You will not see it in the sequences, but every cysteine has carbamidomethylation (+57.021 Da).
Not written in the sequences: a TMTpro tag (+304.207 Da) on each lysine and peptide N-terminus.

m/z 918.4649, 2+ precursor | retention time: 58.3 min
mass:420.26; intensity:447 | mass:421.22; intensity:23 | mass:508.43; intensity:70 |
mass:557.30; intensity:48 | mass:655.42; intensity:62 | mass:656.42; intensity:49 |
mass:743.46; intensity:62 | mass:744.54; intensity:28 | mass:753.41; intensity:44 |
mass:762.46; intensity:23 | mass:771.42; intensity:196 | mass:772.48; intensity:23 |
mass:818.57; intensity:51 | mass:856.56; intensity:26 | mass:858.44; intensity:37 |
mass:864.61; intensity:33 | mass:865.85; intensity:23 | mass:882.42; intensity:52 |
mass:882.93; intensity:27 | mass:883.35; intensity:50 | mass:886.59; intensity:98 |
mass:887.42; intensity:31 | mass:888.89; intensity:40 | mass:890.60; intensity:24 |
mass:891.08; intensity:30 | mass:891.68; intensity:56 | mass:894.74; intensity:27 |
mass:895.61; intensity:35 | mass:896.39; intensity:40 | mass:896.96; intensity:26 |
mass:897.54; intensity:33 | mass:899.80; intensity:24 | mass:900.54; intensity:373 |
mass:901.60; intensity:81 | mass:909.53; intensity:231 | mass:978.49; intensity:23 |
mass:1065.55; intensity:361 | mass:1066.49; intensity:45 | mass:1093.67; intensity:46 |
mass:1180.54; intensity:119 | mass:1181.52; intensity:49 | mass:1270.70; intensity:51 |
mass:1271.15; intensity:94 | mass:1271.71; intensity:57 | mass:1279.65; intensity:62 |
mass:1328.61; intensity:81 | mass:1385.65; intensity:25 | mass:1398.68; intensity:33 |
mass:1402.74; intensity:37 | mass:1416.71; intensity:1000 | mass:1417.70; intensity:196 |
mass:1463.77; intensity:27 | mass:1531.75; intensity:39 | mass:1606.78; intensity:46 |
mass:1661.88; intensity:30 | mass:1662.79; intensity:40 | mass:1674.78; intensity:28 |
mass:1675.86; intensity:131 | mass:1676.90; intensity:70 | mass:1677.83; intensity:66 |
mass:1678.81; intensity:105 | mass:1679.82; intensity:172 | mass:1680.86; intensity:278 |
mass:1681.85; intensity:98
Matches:
1. N[+0.9840]HVDSCYFGK | 0.99
Mods: deamidation on N1
Molecular formula: C69[13C]14H124N16[15N]4O24S
Theoretical neutral mass: 1834.9169 Da
Error: -0.9 ppm
Cleavages seen: 9 of 9
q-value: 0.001
Measured neutral mass: 1834.915 Da
Annotation:
420.26	b1
421.22	b1 iso1
508.43	y2
557.30	b2
655.42	y3
656.42	b3
743.46	a4
753.41	b4-H2O
771.42	b4
772.48	b4 iso1
818.57	y4
858.44	b5
909.53	p-H2O(2+)
978.49	y5
1065.55	y6
1066.49	y6 iso1
1180.54	y7
1181.52	b7
1279.65	y8
1328.61	b8
1385.65	b9
1398.68	y9-H2O
1416.71	y9
1417.70	y9 iso1

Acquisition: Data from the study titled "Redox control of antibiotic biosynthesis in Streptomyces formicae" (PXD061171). The sample is from Streptomyces formicae. Experimental condition: material: whole-cell biomass; medium: SFM agar; time: 5 days growth. enzyme=trypsin. Setup: Orbitrap Eclipse, CID. The fragment scans are low resolution (about ±0.5 m/z).